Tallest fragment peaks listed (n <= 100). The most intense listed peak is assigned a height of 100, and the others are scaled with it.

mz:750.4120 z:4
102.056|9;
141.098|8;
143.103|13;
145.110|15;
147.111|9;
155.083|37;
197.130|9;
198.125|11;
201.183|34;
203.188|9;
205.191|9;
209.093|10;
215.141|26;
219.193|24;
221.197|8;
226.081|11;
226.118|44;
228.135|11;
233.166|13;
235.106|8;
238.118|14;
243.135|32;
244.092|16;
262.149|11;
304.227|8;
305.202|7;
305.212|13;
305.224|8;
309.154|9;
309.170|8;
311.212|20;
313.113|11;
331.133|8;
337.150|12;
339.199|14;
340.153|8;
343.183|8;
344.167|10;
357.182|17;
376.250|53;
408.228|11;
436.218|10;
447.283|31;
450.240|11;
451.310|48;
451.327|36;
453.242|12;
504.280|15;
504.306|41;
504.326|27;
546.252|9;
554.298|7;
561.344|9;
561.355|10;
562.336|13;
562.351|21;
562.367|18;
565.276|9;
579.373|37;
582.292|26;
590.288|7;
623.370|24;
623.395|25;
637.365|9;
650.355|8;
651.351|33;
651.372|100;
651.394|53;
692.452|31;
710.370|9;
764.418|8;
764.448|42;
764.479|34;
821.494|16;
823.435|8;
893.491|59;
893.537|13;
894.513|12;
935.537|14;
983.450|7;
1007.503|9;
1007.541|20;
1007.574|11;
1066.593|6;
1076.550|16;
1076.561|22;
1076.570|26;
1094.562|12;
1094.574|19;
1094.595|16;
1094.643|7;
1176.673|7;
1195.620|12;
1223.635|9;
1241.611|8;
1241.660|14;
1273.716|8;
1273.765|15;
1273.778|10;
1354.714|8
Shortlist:
- [+304.2054]-AAGFIENSFLELEPGAINELQK[+304.2054]: 50%
- [+304.2054]-AAGFIENSFLELEPGALNELQK[+304.2054]: 50%
The sequence fits with Ile and with Leu.
Identified fragments, taking the likeliest candidate: 226.118 is int. PGA; 305.212 is intact tag; 339.199 is int. PGAI; 376.250 is b1; 447.283 is b2; 451.310 is y1; 453.242 is int. PGAIN; 504.306 is b3; 562.351 is y2-NH3; 579.373 is y2; 637.365 is y9²⁺; 651.372 is b4; 692.452 is y3; 764.448 is b5; 821.494 is y4; 893.491 is b6; 935.537 is y5; 1007.541 is b7; 1076.570 is b8-H2O; 1094.574 is b8; 1176.673 is y8; 1223.635 is b9-H2O; 1241.660 is b9; 1273.765 is y9; 1354.714 is b10

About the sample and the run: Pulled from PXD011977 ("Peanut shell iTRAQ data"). The origin of the sample is Arachis hypogaea. Experimental condition: run type: fraction series; material: shell; extract: high-pH reversed-phase peptide fraction; itraq channels: mixed treatment conditions. Cleaved with trypsin. Instrument used: TripleTOF 5600.